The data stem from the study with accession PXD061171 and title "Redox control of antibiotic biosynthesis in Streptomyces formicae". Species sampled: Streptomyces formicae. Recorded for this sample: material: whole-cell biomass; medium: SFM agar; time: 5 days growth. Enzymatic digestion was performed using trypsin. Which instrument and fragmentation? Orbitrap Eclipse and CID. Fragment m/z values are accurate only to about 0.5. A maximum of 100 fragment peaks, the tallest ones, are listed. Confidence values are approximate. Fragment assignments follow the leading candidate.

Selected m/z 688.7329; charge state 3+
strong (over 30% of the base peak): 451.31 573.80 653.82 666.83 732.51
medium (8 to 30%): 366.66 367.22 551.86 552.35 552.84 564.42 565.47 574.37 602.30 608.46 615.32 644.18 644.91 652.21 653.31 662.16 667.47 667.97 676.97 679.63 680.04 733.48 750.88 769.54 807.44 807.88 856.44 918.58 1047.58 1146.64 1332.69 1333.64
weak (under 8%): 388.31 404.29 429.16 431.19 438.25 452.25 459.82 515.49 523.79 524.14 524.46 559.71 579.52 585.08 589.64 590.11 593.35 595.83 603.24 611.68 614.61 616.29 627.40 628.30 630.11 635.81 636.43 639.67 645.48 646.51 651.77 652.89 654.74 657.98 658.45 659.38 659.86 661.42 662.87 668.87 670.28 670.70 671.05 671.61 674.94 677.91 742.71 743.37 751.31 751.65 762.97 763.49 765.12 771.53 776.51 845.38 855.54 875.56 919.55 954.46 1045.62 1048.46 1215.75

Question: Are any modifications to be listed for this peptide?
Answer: The answer is yes: a TMTpro tag on the N-terminus and a TMTpro tag on K15.

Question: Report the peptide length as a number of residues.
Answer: Residues: 15.

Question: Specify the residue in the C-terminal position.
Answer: Residue: lysine (K).

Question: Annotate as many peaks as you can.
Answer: y1 +K(tmtpro) 451.31, y2 +L 564.42, y4 +PA 732.51, y4(2+) 366.66, y6 +GE 918.58, y10(2+) 644.91, b1 +(tmtpro)-V 404.29, b5 776.51, b6 +V 875.56, b8 +GD 1047.58, b9 +V 1146.64, b9(2+) 573.80, b10(2+) +G 602.30, b11 +E 1332.69, b11(2+) 666.83, b13(2+) +PA 750.88, b14(2+) +L 807.44, y11-18(2+) 679.63, y1 isotope 452.25, y4 isotope 733.48, y6 isotope 919.55, b8 isotope 1048.46, b11 isotope 1333.64

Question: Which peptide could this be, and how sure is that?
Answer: (tmtpro)-VDGLSVGDVGEPALK(tmtpro) - very high

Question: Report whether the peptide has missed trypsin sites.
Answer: The peptide contains none.

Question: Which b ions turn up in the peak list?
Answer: b1, b5, b6, b8, b9, b10, b11, b13 and b14.

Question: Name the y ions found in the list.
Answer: y1, y2, y4, y6 and y10.

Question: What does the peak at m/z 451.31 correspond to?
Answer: m/z 451.31 represents y1, namely the last residue (K), charge 1+.